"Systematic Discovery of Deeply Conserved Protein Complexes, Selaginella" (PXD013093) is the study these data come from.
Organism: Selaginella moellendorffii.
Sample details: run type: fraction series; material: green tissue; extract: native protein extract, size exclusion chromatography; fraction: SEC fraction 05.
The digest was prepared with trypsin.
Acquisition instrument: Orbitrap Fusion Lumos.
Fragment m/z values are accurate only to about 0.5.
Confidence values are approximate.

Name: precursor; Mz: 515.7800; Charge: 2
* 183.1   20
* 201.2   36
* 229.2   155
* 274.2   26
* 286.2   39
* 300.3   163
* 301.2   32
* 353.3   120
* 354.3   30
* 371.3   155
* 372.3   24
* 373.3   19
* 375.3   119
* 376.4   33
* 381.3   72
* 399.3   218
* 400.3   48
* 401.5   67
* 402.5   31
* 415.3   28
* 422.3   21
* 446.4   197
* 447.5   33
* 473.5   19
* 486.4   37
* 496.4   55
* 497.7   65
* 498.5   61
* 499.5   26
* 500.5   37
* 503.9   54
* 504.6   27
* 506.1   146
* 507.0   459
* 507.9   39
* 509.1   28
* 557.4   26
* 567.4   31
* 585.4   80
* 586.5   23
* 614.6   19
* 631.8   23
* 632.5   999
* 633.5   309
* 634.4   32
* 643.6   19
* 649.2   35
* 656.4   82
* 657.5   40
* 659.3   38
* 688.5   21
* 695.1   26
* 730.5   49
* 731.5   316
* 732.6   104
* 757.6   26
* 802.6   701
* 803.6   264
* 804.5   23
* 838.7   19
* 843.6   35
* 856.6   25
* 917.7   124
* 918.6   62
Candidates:
- IDAVDAATVR (0.99)
Mods: none; Formula: C43H75N13O16; Precursor mass error: -0.0 ppm; Matched intensity: 80%; Measured neutral mass: 1029.545 Da; Order not shown by the fragments: D5-A6
Interpreted peaks:
a2: 201.2
b2: 229.2
y2: 274.2
b3: 300.3
a4: 371.3
y3: 375.3
y3 iso1: 376.4
b4-H2O: 381.3
b4: 399.3
b4 iso1: 400.3
y4: 446.4
y4 iso1: 447.5
a5: 486.4
b5-H2O: 496.4
p-H2O++: 507.0
a6: 557.4
b6-H2O: 567.4
b6: 585.4
b6 iso1: 586.5
y6: 632.5
y6 iso1: 633.5
b7: 656.4
b7 iso1: 657.5
y7: 731.5
y7 iso1: 732.6
b8: 757.6
y8: 802.6
y8 iso1: 803.6
b9: 856.6
y9: 917.7
y9 iso1: 918.6